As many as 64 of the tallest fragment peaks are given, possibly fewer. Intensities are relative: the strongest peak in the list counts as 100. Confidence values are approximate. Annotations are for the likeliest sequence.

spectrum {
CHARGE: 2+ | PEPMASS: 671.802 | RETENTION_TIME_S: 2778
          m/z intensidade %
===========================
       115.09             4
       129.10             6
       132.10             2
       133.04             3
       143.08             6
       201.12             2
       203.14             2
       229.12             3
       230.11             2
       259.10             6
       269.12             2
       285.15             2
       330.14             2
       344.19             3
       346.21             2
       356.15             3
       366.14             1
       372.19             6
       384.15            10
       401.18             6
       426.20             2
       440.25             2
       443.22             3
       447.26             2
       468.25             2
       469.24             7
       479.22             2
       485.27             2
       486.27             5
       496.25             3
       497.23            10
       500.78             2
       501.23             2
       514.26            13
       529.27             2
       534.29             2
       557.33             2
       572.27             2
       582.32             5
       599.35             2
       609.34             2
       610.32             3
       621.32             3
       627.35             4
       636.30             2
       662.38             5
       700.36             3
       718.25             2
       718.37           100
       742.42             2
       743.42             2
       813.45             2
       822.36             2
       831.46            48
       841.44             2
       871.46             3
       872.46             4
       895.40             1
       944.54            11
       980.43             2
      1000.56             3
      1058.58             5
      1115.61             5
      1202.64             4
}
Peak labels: 132.10 is y1; 133.04 is Imm-C(cam); 203.14 is y2; 636.30 is b6; 822.36 is b8; 980.43 is b10
ID: TGKDYAGEGTC(cam)AL
How sure: very likely, 90%
Calculated monoisotopic mass: 1341.5871 Da
Residues the ladder does not order: T1-A6, G7-E8, G9-T10

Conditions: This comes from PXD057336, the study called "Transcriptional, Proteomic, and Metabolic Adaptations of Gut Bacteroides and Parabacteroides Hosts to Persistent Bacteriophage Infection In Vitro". Proteolysis was carried out with trypsin. Precursors were fragmented using HCD; instrument: Orbitrap Exploris 480.